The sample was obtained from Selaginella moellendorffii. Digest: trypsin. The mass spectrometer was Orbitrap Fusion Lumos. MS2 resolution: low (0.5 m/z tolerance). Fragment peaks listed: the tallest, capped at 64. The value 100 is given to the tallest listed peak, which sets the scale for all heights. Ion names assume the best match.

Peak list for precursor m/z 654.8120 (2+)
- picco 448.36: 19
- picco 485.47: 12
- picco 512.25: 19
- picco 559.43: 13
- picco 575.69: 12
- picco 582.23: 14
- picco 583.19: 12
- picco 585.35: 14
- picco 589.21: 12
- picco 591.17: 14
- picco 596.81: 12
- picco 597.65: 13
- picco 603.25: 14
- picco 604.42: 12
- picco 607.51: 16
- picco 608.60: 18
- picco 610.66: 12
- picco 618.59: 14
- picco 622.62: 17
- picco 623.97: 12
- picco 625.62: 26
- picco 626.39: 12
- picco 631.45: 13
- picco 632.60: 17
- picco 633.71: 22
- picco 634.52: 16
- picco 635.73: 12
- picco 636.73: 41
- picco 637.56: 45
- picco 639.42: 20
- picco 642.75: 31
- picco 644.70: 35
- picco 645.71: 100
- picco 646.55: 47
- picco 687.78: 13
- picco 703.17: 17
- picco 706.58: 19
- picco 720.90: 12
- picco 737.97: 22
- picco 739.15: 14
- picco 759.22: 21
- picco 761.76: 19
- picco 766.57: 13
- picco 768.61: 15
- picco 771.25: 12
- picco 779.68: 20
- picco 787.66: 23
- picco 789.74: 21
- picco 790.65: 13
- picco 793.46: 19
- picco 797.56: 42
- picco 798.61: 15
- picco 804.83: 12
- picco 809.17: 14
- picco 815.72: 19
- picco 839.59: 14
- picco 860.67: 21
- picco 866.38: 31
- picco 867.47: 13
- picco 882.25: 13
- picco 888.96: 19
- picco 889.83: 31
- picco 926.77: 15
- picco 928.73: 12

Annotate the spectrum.
y5: 625.62
y7: 797.56
y8: 926.77
b5 or y4: 512.25
precursor-H2O²⁺: 645.71
y7 iso1: 798.61

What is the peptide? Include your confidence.
(-17.03)-QEAAEATLMAYK 95%

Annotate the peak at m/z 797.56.
m/z 797.56 represents y7, namely the last 7 residues (ATLMAYK), charge 1+.

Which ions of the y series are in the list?
y5, y7 and y8.